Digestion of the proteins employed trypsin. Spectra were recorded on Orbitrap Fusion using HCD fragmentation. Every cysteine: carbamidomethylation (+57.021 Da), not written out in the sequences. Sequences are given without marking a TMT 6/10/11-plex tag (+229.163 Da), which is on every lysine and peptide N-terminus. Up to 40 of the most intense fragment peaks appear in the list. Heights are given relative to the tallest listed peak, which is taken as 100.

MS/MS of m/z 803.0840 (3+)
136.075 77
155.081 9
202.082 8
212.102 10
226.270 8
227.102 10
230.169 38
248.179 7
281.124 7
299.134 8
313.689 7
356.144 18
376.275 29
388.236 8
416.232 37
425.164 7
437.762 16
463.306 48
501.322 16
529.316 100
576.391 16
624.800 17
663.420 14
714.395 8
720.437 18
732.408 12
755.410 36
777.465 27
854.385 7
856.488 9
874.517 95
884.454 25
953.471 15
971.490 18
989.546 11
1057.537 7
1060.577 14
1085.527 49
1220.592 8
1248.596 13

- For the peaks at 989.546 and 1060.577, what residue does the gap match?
  The separation is 71.031, consistent with alanine (A) at residue mass 71.037.

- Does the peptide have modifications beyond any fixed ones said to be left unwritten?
  No, nothing to report.

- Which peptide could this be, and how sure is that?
  GEIPEESNYVADPGGSLSK
Probability: 99%
Also possible: nothing close

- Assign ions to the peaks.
  136.075  imm. Y
155.081  int. PG
202.082  int. SN
212.102  int. PGG
227.102  int. PE
230.169  whole tag
299.134  int. PGGS
356.144  int. PEE
376.275  y1
388.236  a2
416.232  b2
437.762  y7++
463.306  y2
501.322  a3
529.316  b3
576.391  y3
663.420  y4
720.437  y5
755.410  b5
777.465  y6
874.517  y7
884.454  b6
953.471  b7-H2O
971.490  b7
989.546  y8
1057.537  a8
1060.577  y9
1085.527  b8
1220.592  a9
1248.596  b9

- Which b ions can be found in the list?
  b2, b3, b5, b6, b7, b8 and b9.

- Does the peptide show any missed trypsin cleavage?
  Missed sites: 0.

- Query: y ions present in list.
  y1, y2, y3, y4, y5, y6, y7, y8 and y9.

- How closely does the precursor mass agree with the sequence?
  Since the calculated m/z is 803.0846, the error works out to -0.8 ppm.